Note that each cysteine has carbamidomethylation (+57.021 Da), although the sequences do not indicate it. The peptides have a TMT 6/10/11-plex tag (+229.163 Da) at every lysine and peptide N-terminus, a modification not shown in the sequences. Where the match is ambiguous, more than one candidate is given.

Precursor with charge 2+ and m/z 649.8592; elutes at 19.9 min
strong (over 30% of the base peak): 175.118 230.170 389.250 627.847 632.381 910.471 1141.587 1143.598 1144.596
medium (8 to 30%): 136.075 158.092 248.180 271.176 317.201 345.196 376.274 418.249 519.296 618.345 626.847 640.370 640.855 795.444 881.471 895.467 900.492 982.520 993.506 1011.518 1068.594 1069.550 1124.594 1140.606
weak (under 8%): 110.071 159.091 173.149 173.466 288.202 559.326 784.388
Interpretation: STTLYDTLR
Chance of being right: 99%
Runners-up: none
Modifications: only the fixed ones; Chemical formula: C54[13C]4H96N13[15N]O19; Explained intensity: 61%; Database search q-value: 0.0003; Source protein: Peroxisomal targeting signal receptor (CTHT_0008970, G0S072); Residues: 610-618; Organism: Chaetomium thermophilum; Measured neutral mass: 1297.704 Da
Fragment matches: 175.118 (y1), 288.202 (y2), 389.250 (y3), 881.471 (y7), 982.520 (y8), 317.201 (b1), 418.249 (b2), 519.296 (b3), 632.381 (b4), 795.444 (b5), 910.471 (b6), 1011.518 (b7), 1124.594 (b8), 158.092 (y1-17), 271.176 (y2-17), 993.506 (b7-18), 640.855 (parent-18(2+)), 136.075 (imm. Y), 230.170 (intact tag)

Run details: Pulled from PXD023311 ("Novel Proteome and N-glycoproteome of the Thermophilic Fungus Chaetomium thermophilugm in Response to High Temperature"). The sample was sourced from Thermochaetoides thermophila. The proteins had been digested by trypsin. Note that the data were acquired on Q Exactive Plus with HCD fragmentation.